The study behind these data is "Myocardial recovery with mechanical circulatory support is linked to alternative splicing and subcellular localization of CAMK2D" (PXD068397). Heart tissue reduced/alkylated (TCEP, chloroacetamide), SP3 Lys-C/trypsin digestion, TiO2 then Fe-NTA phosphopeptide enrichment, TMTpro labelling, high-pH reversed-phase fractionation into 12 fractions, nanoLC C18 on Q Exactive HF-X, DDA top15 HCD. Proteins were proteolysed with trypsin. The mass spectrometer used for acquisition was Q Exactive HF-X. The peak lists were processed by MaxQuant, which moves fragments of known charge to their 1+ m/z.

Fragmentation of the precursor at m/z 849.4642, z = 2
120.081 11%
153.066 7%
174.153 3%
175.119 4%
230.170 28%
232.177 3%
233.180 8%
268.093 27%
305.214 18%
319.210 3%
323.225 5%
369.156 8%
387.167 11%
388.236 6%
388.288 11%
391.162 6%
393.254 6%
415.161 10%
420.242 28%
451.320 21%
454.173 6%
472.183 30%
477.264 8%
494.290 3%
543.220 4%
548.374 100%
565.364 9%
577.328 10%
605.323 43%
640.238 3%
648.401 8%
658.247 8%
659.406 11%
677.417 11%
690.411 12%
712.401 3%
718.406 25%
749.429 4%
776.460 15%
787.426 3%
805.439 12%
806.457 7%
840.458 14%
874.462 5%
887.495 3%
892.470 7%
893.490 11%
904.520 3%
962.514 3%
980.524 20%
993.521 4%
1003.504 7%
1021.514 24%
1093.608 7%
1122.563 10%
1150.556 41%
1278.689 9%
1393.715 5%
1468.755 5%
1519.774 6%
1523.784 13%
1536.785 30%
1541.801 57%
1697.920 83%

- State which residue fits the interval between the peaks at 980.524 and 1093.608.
  The spacing of 113.084 matches leucine or isoleucine (L/I), whose residue mass is 113.084.

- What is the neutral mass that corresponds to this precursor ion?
  First m/z − 1.00728, then × 2: 1696.914 Da.

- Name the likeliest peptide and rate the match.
  1) [TMTpro]-N[Deamidated]GQISSEEPK[TMTpro]	almost certain, 99%

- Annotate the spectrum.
  - tag ion, 305.214
- b1, 420.242
- y1, 451.320
- b2, 477.264
- y2, 548.374
- a3, 577.328
- b3, 605.323
- y3-H2O, 659.406
- y3, 677.417
- a4, 690.411
- b4, 718.406
- b5-H2O, 787.426
- b5, 805.439
- y4, 806.457
- prec-H2O++, 840.458
- b6-H2O, 874.462
- b6, 892.470
- y5, 893.490
- y6-H2O, 962.514
- y6, 980.524
- a7, 993.521
- b7-H2O, 1003.504
- b7, 1021.514
- y7, 1093.608
- a8, 1122.563
- b8, 1150.556
- y9, 1278.689
- prec, 1697.920